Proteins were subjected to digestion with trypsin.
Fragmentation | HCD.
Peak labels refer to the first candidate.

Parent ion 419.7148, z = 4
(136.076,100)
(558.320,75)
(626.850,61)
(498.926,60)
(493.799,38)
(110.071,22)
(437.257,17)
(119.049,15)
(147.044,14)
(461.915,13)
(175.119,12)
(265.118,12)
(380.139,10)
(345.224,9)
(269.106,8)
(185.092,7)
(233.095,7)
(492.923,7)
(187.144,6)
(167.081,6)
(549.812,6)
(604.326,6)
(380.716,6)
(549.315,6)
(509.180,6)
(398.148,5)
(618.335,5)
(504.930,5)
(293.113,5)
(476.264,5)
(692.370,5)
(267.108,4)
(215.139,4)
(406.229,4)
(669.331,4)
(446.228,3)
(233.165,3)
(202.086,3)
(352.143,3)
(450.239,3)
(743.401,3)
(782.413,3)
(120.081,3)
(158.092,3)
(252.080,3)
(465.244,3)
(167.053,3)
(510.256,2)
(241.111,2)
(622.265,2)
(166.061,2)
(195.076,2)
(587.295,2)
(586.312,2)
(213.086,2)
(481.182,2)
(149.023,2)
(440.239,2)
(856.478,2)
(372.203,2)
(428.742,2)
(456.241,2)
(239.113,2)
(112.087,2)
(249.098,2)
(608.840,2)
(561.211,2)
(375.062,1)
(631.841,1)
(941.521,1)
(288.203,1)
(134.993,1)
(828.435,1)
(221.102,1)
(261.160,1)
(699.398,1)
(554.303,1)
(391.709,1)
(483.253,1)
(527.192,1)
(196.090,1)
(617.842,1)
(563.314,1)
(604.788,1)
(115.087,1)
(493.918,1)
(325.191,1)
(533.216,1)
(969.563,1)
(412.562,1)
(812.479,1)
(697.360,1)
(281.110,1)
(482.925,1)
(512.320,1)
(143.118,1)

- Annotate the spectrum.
  175.119: y1 +R, 288.203: y2 +I, 345.224: y3 +G, 476.264: y4 +M, 604.326: y5 +Q, 380.716: y6^2 +R, 437.257: y7^2 +L, 493.799: y8^2 +L, 558.320: y9^2 +E, 626.850: y10^2 +H, 692.370: y11^2 +M, 461.915: y11^3, 504.930: y12^3 +E, 293.113: b2 +YE, 561.211: b4 +MH, 281.110: b4^2, 158.092: y1-NH3, 587.295: y5-NH3, 743.401: y6-NH3, 372.203: y6-NH3^2, 856.478: y7-NH3, 428.742: y7-NH3^2, 969.563: y8-NH3, 549.315: y9-H2O^2, 549.812: y9-NH3^2, 617.842: y10-H2O^2, 618.335: y10-NH3^2, 265.118: a2, 533.216: a4, 239.113: internal HE-CO, 241.111: internal MH-CO, 249.098: internal HE-H2O, 267.108: internal HE, 269.106: internal MH, 380.139: internal EMH-H2O, 398.148: internal EMH, 512.320: internal ELLR, 527.192: internal EMHE, 110.071: imm. H, 112.087: imm. R-NH3, 136.076: imm. Y

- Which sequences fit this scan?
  {"YEMHELLRQMGIR": "99%"}